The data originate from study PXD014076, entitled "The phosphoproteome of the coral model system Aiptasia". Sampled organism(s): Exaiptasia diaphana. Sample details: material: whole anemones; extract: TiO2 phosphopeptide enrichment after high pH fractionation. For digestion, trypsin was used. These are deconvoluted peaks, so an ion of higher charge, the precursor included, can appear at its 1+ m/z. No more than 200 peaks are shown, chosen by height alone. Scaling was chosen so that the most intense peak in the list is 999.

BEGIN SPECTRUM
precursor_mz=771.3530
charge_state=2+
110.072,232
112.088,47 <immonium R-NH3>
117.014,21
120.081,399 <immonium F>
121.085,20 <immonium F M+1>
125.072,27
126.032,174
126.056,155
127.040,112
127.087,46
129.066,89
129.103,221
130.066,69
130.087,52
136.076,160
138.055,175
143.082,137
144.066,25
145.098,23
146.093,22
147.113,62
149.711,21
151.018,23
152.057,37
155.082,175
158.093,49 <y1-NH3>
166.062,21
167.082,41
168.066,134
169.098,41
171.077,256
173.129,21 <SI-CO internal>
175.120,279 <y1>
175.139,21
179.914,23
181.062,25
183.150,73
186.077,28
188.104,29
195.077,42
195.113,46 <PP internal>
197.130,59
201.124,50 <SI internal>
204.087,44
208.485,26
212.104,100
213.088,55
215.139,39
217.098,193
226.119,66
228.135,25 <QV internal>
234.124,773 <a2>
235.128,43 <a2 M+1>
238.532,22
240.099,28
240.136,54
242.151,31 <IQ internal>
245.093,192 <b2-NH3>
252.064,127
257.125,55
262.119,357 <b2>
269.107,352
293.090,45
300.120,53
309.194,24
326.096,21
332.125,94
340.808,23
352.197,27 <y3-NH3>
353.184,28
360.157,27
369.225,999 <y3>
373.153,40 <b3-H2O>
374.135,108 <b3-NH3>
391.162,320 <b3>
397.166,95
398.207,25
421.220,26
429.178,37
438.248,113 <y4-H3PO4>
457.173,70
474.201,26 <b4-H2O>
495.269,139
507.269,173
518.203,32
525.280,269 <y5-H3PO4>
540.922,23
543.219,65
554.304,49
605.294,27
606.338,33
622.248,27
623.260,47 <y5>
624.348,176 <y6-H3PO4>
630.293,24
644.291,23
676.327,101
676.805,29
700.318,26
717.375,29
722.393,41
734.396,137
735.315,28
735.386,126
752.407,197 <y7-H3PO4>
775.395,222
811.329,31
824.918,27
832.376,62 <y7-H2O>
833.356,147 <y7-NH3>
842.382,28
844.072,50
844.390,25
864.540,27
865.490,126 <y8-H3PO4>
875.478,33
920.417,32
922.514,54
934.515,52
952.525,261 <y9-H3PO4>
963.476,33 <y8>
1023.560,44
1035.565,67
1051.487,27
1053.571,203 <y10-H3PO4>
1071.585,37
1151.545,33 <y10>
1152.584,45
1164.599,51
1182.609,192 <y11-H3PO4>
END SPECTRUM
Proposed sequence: NFETSIQVSS(ph)PPR
Confidence: 95%
Modified residues: phosphorylation on S10
Chemical formula: C63H101N18O25P
Precursor error: -0.5 ppm
Intensity explained: 47%
Cleavages seen: 6 of 12
Taxon: Exaiptasia diaphana
Neutral mass: 1540.691 Da